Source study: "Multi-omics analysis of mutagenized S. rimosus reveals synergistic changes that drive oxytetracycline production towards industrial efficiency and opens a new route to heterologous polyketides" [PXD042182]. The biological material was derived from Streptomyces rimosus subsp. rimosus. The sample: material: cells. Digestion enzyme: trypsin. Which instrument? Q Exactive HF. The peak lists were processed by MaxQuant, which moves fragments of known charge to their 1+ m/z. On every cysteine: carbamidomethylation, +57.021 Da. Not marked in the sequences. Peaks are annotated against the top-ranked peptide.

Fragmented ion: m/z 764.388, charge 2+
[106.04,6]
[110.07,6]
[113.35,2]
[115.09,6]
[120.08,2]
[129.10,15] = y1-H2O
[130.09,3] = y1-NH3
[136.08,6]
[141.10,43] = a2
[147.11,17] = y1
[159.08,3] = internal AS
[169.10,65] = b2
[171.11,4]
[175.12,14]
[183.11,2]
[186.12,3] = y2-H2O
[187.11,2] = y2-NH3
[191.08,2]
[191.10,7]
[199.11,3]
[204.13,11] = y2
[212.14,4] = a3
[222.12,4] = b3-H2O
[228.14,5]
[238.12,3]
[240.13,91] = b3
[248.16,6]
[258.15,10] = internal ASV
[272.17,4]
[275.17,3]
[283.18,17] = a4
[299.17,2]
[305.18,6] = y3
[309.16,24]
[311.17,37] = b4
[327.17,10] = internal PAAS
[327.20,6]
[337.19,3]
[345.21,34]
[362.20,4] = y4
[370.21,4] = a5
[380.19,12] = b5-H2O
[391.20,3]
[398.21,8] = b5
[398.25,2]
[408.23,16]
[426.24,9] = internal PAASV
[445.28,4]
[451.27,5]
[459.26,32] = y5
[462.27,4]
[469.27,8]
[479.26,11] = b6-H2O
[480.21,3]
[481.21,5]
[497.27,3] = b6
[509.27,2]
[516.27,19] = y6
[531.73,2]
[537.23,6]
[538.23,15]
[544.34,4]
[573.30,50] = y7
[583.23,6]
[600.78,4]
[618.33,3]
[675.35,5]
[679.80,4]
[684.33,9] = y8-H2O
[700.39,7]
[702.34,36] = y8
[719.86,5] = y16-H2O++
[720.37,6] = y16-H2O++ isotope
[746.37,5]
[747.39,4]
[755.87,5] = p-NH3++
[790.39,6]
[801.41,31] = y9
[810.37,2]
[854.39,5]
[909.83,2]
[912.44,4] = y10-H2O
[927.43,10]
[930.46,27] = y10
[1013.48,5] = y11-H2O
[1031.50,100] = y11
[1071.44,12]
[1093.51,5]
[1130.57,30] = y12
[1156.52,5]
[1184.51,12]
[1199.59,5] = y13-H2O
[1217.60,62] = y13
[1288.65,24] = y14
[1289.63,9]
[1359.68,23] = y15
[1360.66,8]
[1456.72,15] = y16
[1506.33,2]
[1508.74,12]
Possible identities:
1. APAASVTEVEGGPGTGK - 99%
Modifications: none; Matched intensity: 71%; Backbone bonds with an ion: 16 of 16; Protein: Helicase IV (helD2, A0ABY3Z5S8); Protein positions: 241-257